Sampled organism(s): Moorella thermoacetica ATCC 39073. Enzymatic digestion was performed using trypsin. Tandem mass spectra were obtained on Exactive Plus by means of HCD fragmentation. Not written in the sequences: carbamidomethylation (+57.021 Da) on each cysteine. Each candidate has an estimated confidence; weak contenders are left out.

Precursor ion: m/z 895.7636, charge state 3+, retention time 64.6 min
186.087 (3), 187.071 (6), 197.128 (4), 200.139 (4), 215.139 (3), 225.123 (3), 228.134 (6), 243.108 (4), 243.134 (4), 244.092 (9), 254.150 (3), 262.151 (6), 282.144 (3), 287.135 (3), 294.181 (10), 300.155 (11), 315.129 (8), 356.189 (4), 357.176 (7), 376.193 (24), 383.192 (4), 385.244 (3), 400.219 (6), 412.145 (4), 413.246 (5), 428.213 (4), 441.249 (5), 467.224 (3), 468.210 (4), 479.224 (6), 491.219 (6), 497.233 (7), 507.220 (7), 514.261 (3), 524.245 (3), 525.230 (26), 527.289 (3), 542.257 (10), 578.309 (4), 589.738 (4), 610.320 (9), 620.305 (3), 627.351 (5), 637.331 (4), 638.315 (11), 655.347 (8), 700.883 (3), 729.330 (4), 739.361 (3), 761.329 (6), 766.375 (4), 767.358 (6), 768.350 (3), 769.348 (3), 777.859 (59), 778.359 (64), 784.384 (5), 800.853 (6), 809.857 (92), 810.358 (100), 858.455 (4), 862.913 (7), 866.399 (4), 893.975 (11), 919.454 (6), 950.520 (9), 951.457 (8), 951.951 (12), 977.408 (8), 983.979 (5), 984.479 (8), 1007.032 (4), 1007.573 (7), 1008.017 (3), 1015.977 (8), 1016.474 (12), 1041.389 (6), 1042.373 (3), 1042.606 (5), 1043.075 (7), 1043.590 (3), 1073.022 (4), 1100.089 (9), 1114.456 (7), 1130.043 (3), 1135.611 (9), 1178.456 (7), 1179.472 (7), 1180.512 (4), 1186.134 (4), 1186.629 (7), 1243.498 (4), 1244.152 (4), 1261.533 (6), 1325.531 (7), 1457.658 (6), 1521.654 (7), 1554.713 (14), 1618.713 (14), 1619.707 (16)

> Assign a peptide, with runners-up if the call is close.
1. LGEGANIEIGLPPVFHM(+15.99)GSCVDNSR (0.99)

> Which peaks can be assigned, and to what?
243.108 is internal-GAN; 244.092 is internal-GEG; 262.151 is y2; 282.144 is b3-H2O; 287.135 is y5-NH3²⁺; 294.181 is internal-PPV; 300.155 is b3; 315.129 is internal-GEGA; 357.176 is b4; 376.193 is y3; 400.219 is a5; 428.213 is b5; 441.249 is internal-PPVF; 491.219 is y4; 514.261 is a6; 524.245 is b6-H2O; 525.230 is b6-NH3; 542.257 is b6; 578.309 is internal-PPVFH; 589.738 is y10²⁺; 637.331 is b7-H2O; 638.315 is b7-NH3; 655.347 is b7; 729.330 is y13-CH4SO²⁺; 761.329 is y13²⁺; 766.375 is b8-H2O; 767.358 is b8-NH3; 777.859 is y14-CH4SO²⁺; 778.359 is y14-CH4SO²⁺ isotope; 784.384 is b8; 800.853 is y14-H2O²⁺; 809.857 is y14²⁺; 810.358 is y14²⁺ isotope; 866.399 is y15²⁺; 919.454 is y17-CH4SO²⁺; 951.457 is y17²⁺; 951.951 is y17²⁺ isotope; 977.408 is y9-CH4SO; 983.979 is y18-CH4SO²⁺; 984.479 is y18-CH4SO²⁺ isotope; 1015.977 is y18²⁺; 1016.474 is y18²⁺ isotope; 1178.456 is y10; 1261.533 is y11-CH4SO; 1325.531 is y11; 1457.658 is y13-CH4SO; 1521.654 is y13; 1554.713 is y14-CH4SO; 1618.713 is y14; 1619.707 is y14 isotope

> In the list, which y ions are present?
y2, y3, y4, y10, y11, y13, y14, y15, y17 and y18.